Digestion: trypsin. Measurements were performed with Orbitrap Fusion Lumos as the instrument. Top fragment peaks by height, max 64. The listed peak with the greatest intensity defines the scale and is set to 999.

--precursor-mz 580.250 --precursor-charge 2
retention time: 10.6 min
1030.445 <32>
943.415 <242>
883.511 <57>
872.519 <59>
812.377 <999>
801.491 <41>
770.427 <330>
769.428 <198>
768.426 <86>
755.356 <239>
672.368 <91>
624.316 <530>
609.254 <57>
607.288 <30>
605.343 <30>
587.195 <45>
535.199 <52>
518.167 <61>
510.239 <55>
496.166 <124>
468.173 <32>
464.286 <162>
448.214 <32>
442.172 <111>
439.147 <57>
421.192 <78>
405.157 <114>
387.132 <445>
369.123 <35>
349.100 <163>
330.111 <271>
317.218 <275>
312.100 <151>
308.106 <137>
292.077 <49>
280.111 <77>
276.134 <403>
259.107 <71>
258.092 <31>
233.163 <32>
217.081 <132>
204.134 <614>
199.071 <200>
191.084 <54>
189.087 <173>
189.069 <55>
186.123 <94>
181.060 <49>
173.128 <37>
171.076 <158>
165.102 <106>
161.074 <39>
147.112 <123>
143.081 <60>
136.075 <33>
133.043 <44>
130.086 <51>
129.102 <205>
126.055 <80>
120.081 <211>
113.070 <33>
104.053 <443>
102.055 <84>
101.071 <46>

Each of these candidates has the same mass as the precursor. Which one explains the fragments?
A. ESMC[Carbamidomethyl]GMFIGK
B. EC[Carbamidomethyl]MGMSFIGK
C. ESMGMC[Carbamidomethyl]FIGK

Option: C; peptide: ESMGMC[Carbamidomethyl]FIGK.

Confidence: secure, 99%
Assignments: 102.06 [a1+] | 104.05 [immonium M] | 120.08 [immonium F] | 129.10 [y1-H2O+] | 130.09 [y1-NH3+] | 133.04 [immonium C(cam)] | 147.11 [y1+] | 161.07 [internal-MG-CO] | 186.12 [y2-H2O+] | 189.07 [internal-MG] | 189.09 [a2+] | 199.07 [b2-H2O+] | 204.13 [y2+] | 217.08 [b2+] | 280.11 [internal-C[Carbamidomethyl]F-CO] | 292.08 [internal-MC[Carbamidomethyl]] | 308.11 [internal-C[Carbamidomethyl]F] | 317.22 [y3+] | 330.11 [b3-H2O+] | 349.10 [internal-GMC[Carbamidomethyl]] | 387.13 [b4-H2O+] | 421.19 [internal-C[Carbamidomethyl]FI] | 439.15 [internal-MC[Carbamidomethyl]F] | 464.29 [y4+] | 496.17 [internal-GMC[Carbamidomethyl]F] | 518.17 [b5-H2O+] | 607.29 [y5-NH3+] | 624.32 [y5+] | 755.36 [y6+] | 812.38 [y7+] | 943.42 [y8+] | 1030.45 [y9+]